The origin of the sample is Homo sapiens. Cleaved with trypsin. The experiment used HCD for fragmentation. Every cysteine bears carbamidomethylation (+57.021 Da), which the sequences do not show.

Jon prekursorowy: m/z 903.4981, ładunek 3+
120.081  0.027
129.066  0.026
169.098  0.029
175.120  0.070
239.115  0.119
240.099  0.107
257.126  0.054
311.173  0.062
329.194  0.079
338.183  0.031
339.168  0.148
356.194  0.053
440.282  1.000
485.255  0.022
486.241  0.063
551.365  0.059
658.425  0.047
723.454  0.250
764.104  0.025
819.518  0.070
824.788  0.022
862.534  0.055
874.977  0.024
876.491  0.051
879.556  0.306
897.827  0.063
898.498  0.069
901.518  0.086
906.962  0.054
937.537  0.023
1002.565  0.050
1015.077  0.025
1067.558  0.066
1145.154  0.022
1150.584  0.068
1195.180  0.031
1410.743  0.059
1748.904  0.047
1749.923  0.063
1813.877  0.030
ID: QQVFIM(ox)AATNRPDIIDPAILRPGR
Probability: 60%
Ions assigned:
120.081  0.027 imm F
129.066  0.026 n/a
169.098  0.029 internal PA
175.120  0.070 y1
239.115  0.119 b2-H2O
240.099  0.107 b2-NH3
257.126  0.054 b2
311.173  0.062 n/a
329.194  0.079 y3
338.183  0.031 b3-H2O
339.168  0.148 b3-NH3
356.194  0.053 b3
440.282  1.000 y8 2+
485.255  0.022 b4-H2O
486.241  0.063 b4-NH3
551.365  0.059 internal PAILR
658.425  0.047 n/a
723.454  0.250 n/a
764.104  0.025 n/a
819.518  0.070 n/a
824.788  0.022 n/a
862.534  0.055 y8-NH3
874.977  0.024 n/a
876.491  0.051 n/a
879.556  0.306 y8
897.827  0.063 precursor-NH3 3+
898.498  0.069 n/a
901.518  0.086 n/a
906.962  0.054 b16-NH3 2+
937.537  0.023 n/a
1002.565  0.050 n/a
1015.077  0.025 n/a
1067.558  0.066 n/a
1145.154  0.022 n/a
1150.584  0.068 n/a
1195.180  0.031 n/a
1410.743  0.059 n/a
1748.904  0.047 n/a
1749.923  0.063 n/a
1813.877  0.030 n/a